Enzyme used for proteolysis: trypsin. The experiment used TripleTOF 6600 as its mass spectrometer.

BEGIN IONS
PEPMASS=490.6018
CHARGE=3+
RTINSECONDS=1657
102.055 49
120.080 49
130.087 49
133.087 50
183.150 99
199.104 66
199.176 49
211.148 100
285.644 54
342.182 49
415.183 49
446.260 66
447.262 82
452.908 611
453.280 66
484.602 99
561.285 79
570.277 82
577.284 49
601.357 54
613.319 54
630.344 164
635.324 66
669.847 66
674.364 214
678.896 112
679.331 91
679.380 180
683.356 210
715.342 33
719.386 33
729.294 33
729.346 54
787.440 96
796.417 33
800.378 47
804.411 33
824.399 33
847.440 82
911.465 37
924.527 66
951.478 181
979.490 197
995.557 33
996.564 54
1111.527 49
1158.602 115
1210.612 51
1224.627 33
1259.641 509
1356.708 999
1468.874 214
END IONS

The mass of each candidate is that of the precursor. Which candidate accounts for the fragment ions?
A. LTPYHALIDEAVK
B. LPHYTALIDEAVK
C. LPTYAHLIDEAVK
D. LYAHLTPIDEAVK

Answer: C

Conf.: near certain, 99%
Identified fragments:
446.260: y4
561.285: y5
674.364: y6
924.527: y8
995.557: y9
1158.602: y10
1259.641: y11
630.344: y11^2
1356.708: y12
452.908: y12^3
683.356: b6
342.182: b6^2
1224.627: b11
130.087: y1-NH3
669.847: y12-H2O^2
183.150: a2
484.602: precursor-H2O^3
415.183: internal-DEAV
102.055: imm(E)